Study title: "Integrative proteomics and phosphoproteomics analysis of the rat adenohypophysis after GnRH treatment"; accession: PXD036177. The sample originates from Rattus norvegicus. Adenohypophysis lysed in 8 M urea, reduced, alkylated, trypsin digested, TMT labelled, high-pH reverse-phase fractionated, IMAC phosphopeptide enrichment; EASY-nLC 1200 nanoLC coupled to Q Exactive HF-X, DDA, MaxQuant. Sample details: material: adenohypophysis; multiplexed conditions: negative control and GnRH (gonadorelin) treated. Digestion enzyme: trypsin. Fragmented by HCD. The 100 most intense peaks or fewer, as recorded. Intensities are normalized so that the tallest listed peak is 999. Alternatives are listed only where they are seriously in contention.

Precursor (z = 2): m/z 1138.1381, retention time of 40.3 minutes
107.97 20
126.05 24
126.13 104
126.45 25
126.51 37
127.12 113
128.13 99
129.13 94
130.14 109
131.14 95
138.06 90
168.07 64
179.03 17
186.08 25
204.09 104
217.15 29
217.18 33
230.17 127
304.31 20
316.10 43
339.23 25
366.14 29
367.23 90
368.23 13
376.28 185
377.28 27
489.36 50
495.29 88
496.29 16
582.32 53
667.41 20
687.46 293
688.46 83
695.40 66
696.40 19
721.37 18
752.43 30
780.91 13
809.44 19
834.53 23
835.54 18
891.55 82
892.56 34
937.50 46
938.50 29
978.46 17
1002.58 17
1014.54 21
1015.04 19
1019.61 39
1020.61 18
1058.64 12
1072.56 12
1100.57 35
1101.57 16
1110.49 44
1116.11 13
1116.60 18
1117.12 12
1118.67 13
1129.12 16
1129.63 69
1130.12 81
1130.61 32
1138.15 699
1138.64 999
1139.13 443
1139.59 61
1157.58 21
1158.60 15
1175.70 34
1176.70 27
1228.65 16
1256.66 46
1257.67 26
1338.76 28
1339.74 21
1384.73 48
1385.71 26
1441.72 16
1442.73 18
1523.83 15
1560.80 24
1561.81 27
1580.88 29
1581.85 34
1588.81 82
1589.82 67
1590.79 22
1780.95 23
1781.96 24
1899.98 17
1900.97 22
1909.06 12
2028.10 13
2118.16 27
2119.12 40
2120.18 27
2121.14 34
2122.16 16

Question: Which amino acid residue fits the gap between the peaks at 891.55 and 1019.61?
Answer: The step is 128.06; glutamine (Q) has residue mass 128.06 and matches it.

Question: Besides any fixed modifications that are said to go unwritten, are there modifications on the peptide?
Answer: Yes, the peptide carries a TMT 6/10/11-plex tag on the N-terminus and a TMT 6/10/11-plex tag on K17.

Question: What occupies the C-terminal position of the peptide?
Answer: Lysine (K)

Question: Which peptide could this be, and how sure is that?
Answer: [TMT6plex]-HQSLGGQYGVQGFPTIK[TMT6plex]
Confidence in the match: 99%

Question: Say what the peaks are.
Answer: tag reporter 126.13 | tag reporter 127.12 | tag reporter 128.13 | tag reporter 129.13 | tag reporter 130.14 | tag reporter 131.14 | intact tag 230.17 | a1 339.23 | b1 367.23 | b1 isotope 368.23 | y1 376.28 | y1 isotope 377.28 | y2 489.36 | b2 495.29 | b2 isotope 496.29 | b3 582.32 | a4 667.41 | y4 687.46 | y4 isotope 688.46 | b4 695.40 | b4 isotope 696.40 | b12^2+ 721.37 | b5 752.43 | b6 809.44 | y5 834.53 | y6 891.55 | y6 isotope 892.56 | b7 937.50 | b7 isotope 938.50 | y7-17 1002.58 | y7 1019.61 | y7 isotope 1020.61 | b8 1100.57 | b8 isotope 1101.57 | y8 1118.67 | p-18^2+ 1129.12 | p-17^2+ 1129.63 | b9 1157.58 | y9 1175.70 | y9 isotope 1176.70 | b10 1256.66 | b10 isotope 1257.67 | y10 1338.76 | b11 1384.73 | b12 1441.72 | b12 isotope 1442.73 | y12 1523.83 | y13 1580.88 | b13 1588.81 | b13 isotope 1589.82 | y15 1780.95 | y15 isotope 1781.96 | b16 1899.98 | b16 isotope 1900.97 | y16 1909.06

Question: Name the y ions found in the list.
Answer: y1, y2, y4, y5, y6, y7, y8, y9, y10, y12, y13, y15 and y16.

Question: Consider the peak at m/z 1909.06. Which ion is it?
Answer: The peak at m/z 1909.06 is assigned to y16, which represents the last 16 residues (QSLGGQYGVQGFPTIK), charge 1+.